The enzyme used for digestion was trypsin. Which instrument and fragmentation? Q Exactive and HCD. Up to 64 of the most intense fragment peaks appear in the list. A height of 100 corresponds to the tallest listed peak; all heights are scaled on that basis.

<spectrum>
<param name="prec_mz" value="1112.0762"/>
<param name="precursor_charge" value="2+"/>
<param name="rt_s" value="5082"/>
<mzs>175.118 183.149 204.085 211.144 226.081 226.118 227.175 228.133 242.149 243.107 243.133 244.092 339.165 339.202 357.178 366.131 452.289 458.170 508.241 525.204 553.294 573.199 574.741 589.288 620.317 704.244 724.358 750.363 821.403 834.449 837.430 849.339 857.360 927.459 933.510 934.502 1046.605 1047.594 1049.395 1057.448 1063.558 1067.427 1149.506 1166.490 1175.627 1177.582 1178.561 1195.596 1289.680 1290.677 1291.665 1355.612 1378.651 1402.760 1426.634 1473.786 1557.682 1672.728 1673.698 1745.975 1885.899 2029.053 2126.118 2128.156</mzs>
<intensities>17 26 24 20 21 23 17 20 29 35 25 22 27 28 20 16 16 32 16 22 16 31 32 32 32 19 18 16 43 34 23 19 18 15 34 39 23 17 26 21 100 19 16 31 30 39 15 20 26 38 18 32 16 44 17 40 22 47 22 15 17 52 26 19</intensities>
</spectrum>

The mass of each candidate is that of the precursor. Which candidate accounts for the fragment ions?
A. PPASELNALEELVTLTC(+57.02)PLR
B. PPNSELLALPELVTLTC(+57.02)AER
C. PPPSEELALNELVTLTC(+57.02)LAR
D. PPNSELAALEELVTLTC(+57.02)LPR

(C)
The counts of b and y ions that match are 4 for A, 4 for B, 18 for C and 4 for D.

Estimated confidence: good, 90%
Ion assignments:
175.118 → y1+
620.317 → y5+
834.449 → y7+
933.510 → y8+
1046.605 → y9+
1175.627 → y10+
1289.680 → y11+
1402.760 → y12+
1473.786 → y13+
2029.053 → y18+
2126.118 → y19+
1063.558 → y19++
508.241 → b5+
750.363 → b7+
821.403 → b8+
934.502 → b9+
1177.582 → b11+
1290.677 → b12+
339.165 → internal-LNE-H2O
357.178 → internal-LNE